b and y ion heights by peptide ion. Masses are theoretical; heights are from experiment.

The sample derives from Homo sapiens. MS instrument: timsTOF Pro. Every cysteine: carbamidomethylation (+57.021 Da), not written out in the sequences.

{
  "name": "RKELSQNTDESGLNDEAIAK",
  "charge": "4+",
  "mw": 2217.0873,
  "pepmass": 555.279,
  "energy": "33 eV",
  "data": [[218.150,51.6,"y2"],[331.234,66.9,"y3"],[402.271,71.8,"y4"],[414.246,39.5,"b3"],[531.314,40.3,"y5"],[536.773,100.0,"b9^2+"],[614.362,39.5,"b5"],[742.421,19.4,"b6"],[760.384,43.6,"y7"],[856.464,71.8,"b7"],[930.489,42.7,"y9"],[957.511,49.2,"b8"],[1072.538,62.1,"b9"],[1345.634,17.7,"b12"]]
}

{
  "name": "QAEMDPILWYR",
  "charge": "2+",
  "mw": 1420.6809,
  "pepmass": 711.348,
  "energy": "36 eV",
  "data": [[460.186,86.9,"b4"],[575.213,44.4,"b5"],[637.346,61.6,"y4"],[750.430,25.2,"y5"],[785.350,54.5,"b7"],[847.482,44.4,"y6"],[898.434,54.5,"b8"],[962.509,68.7,"y7"],[1093.550,100.0,"y8"],[1222.593,38.4,"y9"]]
}

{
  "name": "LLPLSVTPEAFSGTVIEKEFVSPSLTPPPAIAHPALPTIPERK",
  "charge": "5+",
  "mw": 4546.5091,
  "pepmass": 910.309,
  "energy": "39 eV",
  "data": [[420.751,31.4,"y7^2+"],[524.344,40.2,"b5"],[529.309,29.0,"y4"],[623.413,26.0,"b6"],[724.460,18.3,"b7"],[743.441,20.7,"y6"],[805.972,60.4,"y15^2+"],[840.494,32.5,"y7"],[854.499,70.4,"y16^2+"],[903.025,100.0,"y17^2+"],[953.549,53.3,"y18^2+"],[953.578,32.0,"y8"],[1024.615,39.1,"y9"],[1053.607,65.1,"y20^2+"],[1102.134,50.9,"y21^2+"],[1121.668,16.6,"y10"]]
}

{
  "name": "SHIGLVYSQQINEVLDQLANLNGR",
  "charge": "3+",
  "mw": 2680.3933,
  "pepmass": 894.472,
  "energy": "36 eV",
  "data": [[232.140,93.6,"y2"],[493.259,99.1,"b9^2+"],[508.288,100.0,"b5"],[671.360,85.3,"y12^2+"],[735.373,75.2,"b13^2+"],[784.907,56.9,"b14^2+"],[841.449,90.8,"b15^2+"],[1019.534,56.9,"b18^2+"],[1113.569,42.2,"b10"],[1168.616,69.7,"b21^2+"],[1340.696,56.9,"b12"]]
}